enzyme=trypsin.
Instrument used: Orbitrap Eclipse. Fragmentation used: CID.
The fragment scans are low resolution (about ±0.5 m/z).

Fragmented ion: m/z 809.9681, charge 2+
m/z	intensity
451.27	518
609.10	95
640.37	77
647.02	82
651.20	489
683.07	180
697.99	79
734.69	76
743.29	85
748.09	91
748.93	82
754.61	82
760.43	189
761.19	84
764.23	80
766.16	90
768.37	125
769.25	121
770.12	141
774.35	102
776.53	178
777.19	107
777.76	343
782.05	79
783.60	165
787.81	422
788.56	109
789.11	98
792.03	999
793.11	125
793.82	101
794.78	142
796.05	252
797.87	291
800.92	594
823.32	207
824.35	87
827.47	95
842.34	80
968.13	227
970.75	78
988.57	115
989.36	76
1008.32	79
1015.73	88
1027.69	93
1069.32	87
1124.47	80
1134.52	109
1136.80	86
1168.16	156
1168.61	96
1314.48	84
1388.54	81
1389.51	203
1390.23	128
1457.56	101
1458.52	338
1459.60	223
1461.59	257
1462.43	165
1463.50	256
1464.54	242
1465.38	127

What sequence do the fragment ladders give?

At charge 2+, a precursor m/z of 809.9681 gives a neutral mass of 1617.922 Da.

Take water plus a proton (19.018) as the start and read the y series from the C-terminus:
y1 451.27: +432.25 = K(+304.21)
y3 651.20: +199.93 = perhaps A + E, or C + P, or L/I + S, or T + V (order unknown)
y4 766.16: +114.96 = D
y5 823.32: +57.16 = G
From the last y ion to the intact peptide (MH+): 795.61 = residues not identified by this step

b ladder, read from the N-terminal end, beginning with a proton (1.007):
b? 683.07: +682.06 = residues not identified by this step
b? 796.05: +112.98 = L/I
b? 968.13: +172.08 = perhaps A + T, or D + G (order unknown)
b? 1069.32: +101.19 = T
b? 1168.16: +98.84 = V
Subtracting water and the last b ion from MH+: 432.76 = K(+304.21)

Partial sequence: <682.06>LGDTVK[TMTpro]. Each L may be isoleucine.

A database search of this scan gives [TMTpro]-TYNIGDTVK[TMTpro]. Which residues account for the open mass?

[TMTpro]-TYN weighs 682.361, for the gap of 682.06.
The peptide's calculated mass is 1617.922 Da.

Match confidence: 99%
Ion assignments:
451.27: y1
651.20: y3
766.16: y4
823.32: y5
683.07: b3
796.05: b4
968.13: b6
1069.32: b7
1168.16: b8
800.92: precursor-18(2+)
824.35: y5 13C